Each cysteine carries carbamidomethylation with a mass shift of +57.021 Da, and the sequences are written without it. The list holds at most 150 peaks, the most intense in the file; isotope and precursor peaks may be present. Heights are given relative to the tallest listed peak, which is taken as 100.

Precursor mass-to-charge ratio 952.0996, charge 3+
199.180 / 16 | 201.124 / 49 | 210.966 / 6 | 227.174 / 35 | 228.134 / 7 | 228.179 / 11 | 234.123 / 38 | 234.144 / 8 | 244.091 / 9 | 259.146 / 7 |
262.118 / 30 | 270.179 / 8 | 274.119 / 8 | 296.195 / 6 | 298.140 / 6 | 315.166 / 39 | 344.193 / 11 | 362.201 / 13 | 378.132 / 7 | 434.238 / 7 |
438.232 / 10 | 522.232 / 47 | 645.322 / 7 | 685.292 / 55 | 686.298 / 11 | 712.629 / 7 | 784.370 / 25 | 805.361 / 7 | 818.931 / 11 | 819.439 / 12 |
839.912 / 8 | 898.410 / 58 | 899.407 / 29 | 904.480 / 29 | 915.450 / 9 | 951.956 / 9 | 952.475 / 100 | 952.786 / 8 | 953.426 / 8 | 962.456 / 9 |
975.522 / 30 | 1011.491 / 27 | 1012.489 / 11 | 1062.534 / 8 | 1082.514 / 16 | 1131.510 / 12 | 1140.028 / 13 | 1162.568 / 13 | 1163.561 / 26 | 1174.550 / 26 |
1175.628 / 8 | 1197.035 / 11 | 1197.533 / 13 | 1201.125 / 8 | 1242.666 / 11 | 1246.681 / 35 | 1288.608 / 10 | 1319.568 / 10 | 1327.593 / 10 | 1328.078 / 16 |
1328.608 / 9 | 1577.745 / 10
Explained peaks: y2 +SK = 234.14 | y3 +Q = 362.20 | y4 +C = 522.23 | y5 +Y = 685.29 | y6 +V = 784.37 | y7 +N = 898.41 | y8 +L = 1011.49 | y9 +Y = 1174.55 | y10 +N = 1288.61 | y13^2 +KDF = 839.91 | y19^2 = 1197.04 | y21^2 +NF = 1327.59 | b2 +SI = 201.12 | b3 +N = 315.17 | b7 = 805.36 | y3-H2O = 344.19 | b3-NH3 = 298.14 | int. IN = 228.13 | int. NF-CO = 234.12 | int. NE = 244.09 | int. NF = 262.12 | int. FDD = 378.13 | y5 iso1 = 686.30 | y7 iso1 = 899.41 | y8 iso1 = 1012.49 | y19^2 iso1 = 1197.53
Putative peptide: SINFDDIQNEKDFNYLNVYCQSK
P(correct): 90%
Modifications: only the fixed ones
Chemical formula: C125H184N32O43S
Backbone bonds with an ion: 14 of 22
Protein: Retinol dehydrogenase 14 (TRIADDRAFT_28989, B3S538)
Order not fixed by the main ion series: S1-I2, D5-I7, Q8-E10, K11-F13, S22-K23

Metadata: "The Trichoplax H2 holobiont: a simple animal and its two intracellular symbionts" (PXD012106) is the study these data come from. This one is from Trichoplax sp. H2. The sample: material: whole animals. Proteolysis was carried out with trypsin. Measured on Q Exactive (HCD).